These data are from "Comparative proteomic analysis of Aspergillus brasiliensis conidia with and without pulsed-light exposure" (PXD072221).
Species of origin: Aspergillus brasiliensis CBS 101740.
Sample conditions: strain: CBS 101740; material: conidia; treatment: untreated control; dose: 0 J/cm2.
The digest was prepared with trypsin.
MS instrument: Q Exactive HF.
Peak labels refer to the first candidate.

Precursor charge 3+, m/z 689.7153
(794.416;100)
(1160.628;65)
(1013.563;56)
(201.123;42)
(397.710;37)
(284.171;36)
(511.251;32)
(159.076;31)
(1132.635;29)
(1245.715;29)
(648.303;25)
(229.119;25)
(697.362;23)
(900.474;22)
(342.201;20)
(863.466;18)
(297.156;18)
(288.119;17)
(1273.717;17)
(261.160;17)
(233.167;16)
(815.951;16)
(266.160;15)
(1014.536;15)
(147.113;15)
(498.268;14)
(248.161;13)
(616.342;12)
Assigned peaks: -
ID: not identified
Neutral mass: 2066.124 Da